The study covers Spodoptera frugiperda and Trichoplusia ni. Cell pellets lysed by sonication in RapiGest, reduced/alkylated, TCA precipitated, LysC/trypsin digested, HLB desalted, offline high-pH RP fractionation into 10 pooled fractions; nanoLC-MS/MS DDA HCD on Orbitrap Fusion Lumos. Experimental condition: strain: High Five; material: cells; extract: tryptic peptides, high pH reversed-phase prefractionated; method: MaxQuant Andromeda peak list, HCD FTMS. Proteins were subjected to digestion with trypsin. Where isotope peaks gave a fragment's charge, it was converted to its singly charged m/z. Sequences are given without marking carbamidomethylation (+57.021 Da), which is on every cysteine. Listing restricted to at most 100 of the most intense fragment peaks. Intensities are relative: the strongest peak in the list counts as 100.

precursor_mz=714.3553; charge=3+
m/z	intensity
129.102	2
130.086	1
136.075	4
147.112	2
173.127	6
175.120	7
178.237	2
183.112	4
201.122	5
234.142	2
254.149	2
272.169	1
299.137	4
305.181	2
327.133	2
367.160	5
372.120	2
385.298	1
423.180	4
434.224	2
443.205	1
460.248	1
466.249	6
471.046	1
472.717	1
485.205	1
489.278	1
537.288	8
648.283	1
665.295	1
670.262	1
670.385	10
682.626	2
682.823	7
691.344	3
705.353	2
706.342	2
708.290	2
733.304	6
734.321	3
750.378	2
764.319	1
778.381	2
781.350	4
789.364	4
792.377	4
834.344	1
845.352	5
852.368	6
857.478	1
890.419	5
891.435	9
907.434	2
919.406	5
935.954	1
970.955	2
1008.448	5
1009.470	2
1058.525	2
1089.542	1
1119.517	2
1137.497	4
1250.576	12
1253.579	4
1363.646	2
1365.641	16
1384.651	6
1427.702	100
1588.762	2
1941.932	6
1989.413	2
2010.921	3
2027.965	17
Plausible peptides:
1. ISAGPQSHILEGVTW(+15.99)DEASK 0.70
Fragment ions: 129.102 y1-H2O, 130.086 y1-NH3, 147.112 y1, 173.127 a2, 183.112 b2-H2O, 201.122 b2, 234.142 y2, 254.149 b3-H2O, 305.181 y3, 367.160 y6-H2O++, 434.224 y4, 733.304 y6-H2O, 778.381 b8, 834.344 y7-H2O, 852.368 y7, 970.955 y18++, 1008.448 y9, 1119.517 y10-H2O, 1137.497 y10, 1250.576 y11, 1363.646 y12, 2010.921 y19-NH3, 2027.965 y19